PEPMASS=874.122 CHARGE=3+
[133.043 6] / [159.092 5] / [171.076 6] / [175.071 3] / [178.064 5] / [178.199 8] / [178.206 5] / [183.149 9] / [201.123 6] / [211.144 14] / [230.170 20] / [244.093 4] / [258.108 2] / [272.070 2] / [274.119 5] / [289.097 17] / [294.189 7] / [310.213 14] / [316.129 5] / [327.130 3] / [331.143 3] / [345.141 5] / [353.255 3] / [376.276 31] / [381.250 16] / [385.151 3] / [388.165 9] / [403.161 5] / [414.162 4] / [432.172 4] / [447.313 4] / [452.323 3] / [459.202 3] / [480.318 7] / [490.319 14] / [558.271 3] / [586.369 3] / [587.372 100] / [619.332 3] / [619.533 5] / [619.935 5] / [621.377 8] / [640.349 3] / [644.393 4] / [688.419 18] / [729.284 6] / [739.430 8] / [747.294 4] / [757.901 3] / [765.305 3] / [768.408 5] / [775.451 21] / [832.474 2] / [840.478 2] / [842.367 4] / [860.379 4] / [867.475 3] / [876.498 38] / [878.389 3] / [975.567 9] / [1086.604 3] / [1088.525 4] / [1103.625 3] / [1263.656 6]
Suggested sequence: SSSTSWELPLVAVC[Carbamidomethyl]QVTSTPNK[TMT6plex], 0.99
Modifications: carbamidomethylation on C14 and a TMT 6/10/11-plex tag on K22; Formula: C111[13C]4H187N28[15N]O38S; Explained intensity: 80%; Bond coverage: 13 of 21; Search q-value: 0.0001; Stretches of unproven order: S3-E7, P9-L10, V11-V13
Annotation: imm C(cam) at 133.043; imm W at 159.092; b2+ at 175.071; internal-LP-CO at 183.149; internal-VT at 201.123; internal-LP at 211.144; intact tag at 230.170; b3-H2O+ at 244.093; internal-SW at 274.119; internal-C[Carbamidomethyl]Q at 289.097; y3++ at 294.189; internal-PLV at 310.213; internal-WE at 316.129; internal-AVC[Carbamidomethyl] at 331.143; b4-H2O+ at 345.141; y1+ at 376.276; internal-PLVA at 381.250; internal-SWE-H2O at 385.151; internal-VC[Carbamidomethyl]Q at 388.165; internal-SWE at 403.161; b5-H2O+ at 432.172; internal-AVC[Carbamidomethyl]Q at 459.202; internal-PLVAV at 480.318; y2+ at 490.319; y3+ at 587.372; internal-PLVAVC[Carbamidomethyl] at 640.349; y4+ at 688.419; b7-H2O+ at 747.294; b7+ at 765.305; y5+ at 775.451; b8-H2O+ at 860.379; y6+ at 876.498; b8+ at 878.389; y7+ at 975.567; y8-NH3+ at 1086.604; b10+ at 1088.525; y8+ at 1103.625; y9+ at 1263.656

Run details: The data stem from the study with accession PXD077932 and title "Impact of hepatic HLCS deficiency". Sample: Mus musculus. Digested with trypsin. The peptide ions were fragmented by HCD; the mass spectrometer was Orbitrap Fusion Lumos.